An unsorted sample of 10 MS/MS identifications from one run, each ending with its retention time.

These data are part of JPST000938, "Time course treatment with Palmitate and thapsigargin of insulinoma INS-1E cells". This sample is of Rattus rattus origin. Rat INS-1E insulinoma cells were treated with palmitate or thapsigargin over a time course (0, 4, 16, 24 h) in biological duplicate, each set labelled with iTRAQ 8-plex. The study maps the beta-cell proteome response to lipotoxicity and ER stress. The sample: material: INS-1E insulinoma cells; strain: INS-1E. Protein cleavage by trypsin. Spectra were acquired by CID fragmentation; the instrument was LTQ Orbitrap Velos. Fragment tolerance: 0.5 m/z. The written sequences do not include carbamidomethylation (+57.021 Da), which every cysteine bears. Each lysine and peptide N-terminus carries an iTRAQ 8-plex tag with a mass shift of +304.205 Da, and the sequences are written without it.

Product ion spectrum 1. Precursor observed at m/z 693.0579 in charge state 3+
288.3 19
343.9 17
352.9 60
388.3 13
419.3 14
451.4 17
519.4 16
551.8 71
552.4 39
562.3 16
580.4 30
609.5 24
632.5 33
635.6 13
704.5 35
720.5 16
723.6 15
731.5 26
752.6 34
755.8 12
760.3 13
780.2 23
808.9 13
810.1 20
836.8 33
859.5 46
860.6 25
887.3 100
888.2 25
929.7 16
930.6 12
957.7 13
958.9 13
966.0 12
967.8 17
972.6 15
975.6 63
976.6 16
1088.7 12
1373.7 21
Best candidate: TLLVEDILGDERFPR
Confidence in the match: 99%
Peak labels:
y4++	288.3
y5++	352.9
y3	419.3
b2	519.4
y9++	551.8
y10++	609.5
b3	632.5
y5	704.5
y12++	723.6
b4	731.5
y13++	780.2
y14++	836.8
b6-H2O	957.7
y8-NH3	972.6
b6	975.6
b6 13C	976.6
b7	1088.7
b10	1373.7
RT: 83.5 min

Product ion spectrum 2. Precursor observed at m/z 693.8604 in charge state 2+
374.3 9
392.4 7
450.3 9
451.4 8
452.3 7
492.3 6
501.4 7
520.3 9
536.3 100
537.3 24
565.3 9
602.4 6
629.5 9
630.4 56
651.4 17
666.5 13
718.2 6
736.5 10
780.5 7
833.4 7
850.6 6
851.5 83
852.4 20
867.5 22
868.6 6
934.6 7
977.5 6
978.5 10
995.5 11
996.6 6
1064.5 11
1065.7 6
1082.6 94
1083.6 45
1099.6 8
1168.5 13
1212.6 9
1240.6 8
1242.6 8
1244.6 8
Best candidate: SQSEDTFLR
Confidence in the match: 99%
Peak labels:
b1	392.4
a2	492.3
b2	520.3
y4	536.3
y4 13C	537.3
y5	651.4
b4	736.5
y6	780.5
b5-H2O	833.4
y7-NH3	850.6
b5	851.5
b5 13C	852.4
y7	867.5
y7 13C	868.6
b6-H2O	934.6
y8-H2O	977.5
y8-NH3	978.5
y8	995.5
y8 13C	996.6
b7-NH3	1082.6
b7-NH3 13C	1083.6
b7	1099.6
b8	1212.6
RT: 41.1 min

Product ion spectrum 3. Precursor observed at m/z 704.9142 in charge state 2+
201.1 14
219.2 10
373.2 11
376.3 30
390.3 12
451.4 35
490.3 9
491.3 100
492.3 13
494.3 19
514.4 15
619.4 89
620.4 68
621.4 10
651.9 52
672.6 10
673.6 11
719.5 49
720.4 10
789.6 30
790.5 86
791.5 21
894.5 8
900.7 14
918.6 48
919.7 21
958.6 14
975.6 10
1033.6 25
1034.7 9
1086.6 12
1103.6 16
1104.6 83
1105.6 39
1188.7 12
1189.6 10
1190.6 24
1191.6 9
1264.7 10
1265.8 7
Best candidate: ADEVAPAK
Confidence in the match: 99%
Peak labels:
b1	376.3
y1	451.4
b2	491.3
b2 13C	492.3
y3	619.4
y4-NH3	673.6
b4	719.5
b4 13C	720.4
y5	789.6
b5	790.5
b5 13C	791.5
y6-H2O	900.7
y6	918.6
y6 13C	919.7
b7	958.6
y7	1033.6
y7 13C	1034.7
RT: 16.5 min

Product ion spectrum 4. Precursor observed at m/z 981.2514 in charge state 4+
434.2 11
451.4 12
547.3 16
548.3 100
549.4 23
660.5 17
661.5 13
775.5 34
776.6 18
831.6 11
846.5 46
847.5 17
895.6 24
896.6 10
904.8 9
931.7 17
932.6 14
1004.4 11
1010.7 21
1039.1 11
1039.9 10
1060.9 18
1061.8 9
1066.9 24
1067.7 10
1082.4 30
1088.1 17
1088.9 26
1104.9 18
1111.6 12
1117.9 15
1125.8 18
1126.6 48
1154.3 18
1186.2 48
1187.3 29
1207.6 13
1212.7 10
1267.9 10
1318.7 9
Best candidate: ELLDALPM[Oxidation]DAYTHGCILHPELTTDSM[Oxidation]IPK
Confidence in the match: 99%
Peak labels:
b1	434.2
y1	451.4
b2	547.3
y2	548.3
y2 13C	549.4
b3	660.5
y3	661.5
b4	775.5
b4 13C	776.6
b5	846.5
b5 13C	847.5
y5	895.6
y5 13C	896.6
a6	931.7
b15++	1004.4
y6	1010.7
b25+++	1039.1
y16++	1066.9
y7	1111.6
b17++	1117.9
y8	1212.7
b9	1318.7
RT: 73.4 min

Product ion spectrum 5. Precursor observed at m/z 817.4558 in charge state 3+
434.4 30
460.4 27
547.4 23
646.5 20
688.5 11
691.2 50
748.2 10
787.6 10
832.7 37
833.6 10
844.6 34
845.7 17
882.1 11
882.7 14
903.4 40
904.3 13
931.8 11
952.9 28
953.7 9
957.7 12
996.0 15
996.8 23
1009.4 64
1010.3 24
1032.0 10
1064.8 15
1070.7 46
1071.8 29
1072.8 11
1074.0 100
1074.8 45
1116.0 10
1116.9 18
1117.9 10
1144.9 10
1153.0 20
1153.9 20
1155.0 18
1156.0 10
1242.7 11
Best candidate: ELVGEYGRGDLIGVVEALTR
Confidence in the match: 99%
Peak labels:
b1	434.4
y4	460.4
b2	547.4
b3	646.5
y6	688.5
b10++	691.2
y7	787.6
b13++ or b5	832.7
y8	844.6
y8 13C	845.7
b14++	882.1
y17++	903.4
b15++	931.8
y18++	952.9
y9	957.7
y19++	1009.4
b17++	1032.0
y10	1070.7
y10 13C	1071.8
y12	1242.7
RT: 85.8 min

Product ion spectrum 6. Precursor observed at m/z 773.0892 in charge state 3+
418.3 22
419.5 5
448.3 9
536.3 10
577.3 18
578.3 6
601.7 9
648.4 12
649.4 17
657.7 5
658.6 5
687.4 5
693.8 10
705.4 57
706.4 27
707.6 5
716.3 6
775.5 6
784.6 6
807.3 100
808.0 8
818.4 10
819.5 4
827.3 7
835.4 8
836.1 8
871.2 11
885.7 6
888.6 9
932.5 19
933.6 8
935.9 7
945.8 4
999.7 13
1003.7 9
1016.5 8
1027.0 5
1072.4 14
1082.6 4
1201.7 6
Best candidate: IGPSILNSDLANLGAECLR
Confidence in the match: 99%
Peak labels:
b1	418.3
b1 13C	419.5
y3	448.3
y4	577.3
y4 13C	578.3
b9++	601.7
y5	648.4
y6-H2O	687.4
b11++	693.8
y6	705.4
y6 13C	706.4
b13++	807.3
y7	818.4
y7 13C	819.5
b14++	835.4
b15++	871.2
b6	885.7
y8	932.5
y8 13C	933.6
b16++	935.9
b7	999.7
y9	1003.7
b18++	1072.4
b9	1201.7
RT: 80.7 min

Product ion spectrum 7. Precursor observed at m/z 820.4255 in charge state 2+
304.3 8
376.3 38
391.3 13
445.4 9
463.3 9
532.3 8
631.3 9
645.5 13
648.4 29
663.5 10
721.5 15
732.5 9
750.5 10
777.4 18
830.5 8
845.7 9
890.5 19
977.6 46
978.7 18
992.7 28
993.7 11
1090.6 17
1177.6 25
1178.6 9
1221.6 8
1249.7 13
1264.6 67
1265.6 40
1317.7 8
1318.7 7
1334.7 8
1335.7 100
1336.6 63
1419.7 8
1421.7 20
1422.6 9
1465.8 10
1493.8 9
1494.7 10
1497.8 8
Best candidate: ASSLSLEQESER
Confidence in the match: 99%
Peak labels:
y2	304.3
b1	376.3
y3	391.3
b2-H2O	445.4
b2	463.3
b3-H2O	532.3
y5-NH3	631.3
b4-H2O	645.5
y5	648.4
b4	663.5
b5-H2O	732.5
b5	750.5
y6	777.4
y7	890.5
y8	977.6
y8 13C	978.7
b7	992.7
b7 13C	993.7
y9	1090.6
y10	1177.6
y10 13C	1178.6
b9	1249.7
y11	1264.6
y11 13C	1265.6
b11	1465.8
RT: 42.0 min

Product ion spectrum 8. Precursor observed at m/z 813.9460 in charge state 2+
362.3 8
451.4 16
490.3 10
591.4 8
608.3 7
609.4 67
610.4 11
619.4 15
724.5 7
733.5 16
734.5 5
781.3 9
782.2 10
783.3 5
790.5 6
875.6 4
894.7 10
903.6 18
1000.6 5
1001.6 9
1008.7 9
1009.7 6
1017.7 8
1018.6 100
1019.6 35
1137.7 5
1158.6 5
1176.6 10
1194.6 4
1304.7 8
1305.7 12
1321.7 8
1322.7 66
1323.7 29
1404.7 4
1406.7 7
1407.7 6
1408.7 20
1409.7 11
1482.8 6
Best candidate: GQENGLDGTK
Confidence in the match: 99%
Peak labels:
b1	362.3
y1	451.4
b2	490.3
y3	609.4
y3 13C	610.4
b3	619.4
y4	724.5
b4	733.5
b4 13C	734.5
b5	790.5
a6	875.6
y6	894.7
b6	903.6
b7-H2O	1000.6
b7-NH3	1001.6
y7	1008.7
y7 13C	1009.7
b7	1018.6
b7 13C	1019.6
y8	1137.7
b9-H2O	1158.6
b9	1176.6
RT: 14.1 min

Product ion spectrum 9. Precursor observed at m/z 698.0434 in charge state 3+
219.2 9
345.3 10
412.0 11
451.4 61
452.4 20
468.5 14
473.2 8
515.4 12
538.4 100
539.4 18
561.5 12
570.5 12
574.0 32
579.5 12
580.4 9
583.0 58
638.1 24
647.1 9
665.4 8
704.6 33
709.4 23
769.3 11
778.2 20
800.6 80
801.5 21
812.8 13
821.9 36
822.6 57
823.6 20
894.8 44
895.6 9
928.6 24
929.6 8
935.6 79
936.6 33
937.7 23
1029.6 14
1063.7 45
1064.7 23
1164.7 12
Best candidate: M[Oxidation]QELLQTQDFSK
Confidence in the match: 99%
Peak labels:
b4++	412.0
y1	451.4
b5++	468.5
y6++	515.4
y2	538.4
y2 13C	539.4
y7-H2O++	570.5
b7-H2O++	574.0
y7++	579.5
b7++	583.0
b8-H2O++	638.1
b8++	647.1
b9++	704.6
b3	709.4
b10-H2O++	769.3
b10++	778.2
y4	800.6
y4 13C	801.5
b4	822.6
b4 13C	823.6
y5	928.6
y5 13C	929.6
b5	935.6
b5 13C	936.6
y6	1029.6
b6	1063.7
b6 13C	1064.7
b7	1164.7
RT: 57.7 min

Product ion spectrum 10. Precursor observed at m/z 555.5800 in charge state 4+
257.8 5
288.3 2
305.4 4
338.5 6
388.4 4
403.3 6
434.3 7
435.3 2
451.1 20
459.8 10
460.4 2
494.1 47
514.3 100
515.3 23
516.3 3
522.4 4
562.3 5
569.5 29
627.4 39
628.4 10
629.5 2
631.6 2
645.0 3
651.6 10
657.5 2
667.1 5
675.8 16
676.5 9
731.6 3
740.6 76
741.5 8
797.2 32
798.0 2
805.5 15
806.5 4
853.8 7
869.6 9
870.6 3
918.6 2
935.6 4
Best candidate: EIEELKELLPEIR
Confidence in the match: 99%
Peak labels:
y4++	257.8
y2	288.3
b1	434.3
b5++	459.8
y4	514.3
y4 13C	515.3
y5	627.4
y5 13C	628.4
y8++	651.6
b6++	675.8
b3	676.5
b7-H2O++	731.6
b7++ or y6	740.6
b8++	797.2
b4	805.5
b4 13C	806.5
b9++	853.8
y7	869.6
y7 13C	870.6
b5	918.6
RT: 82.1 min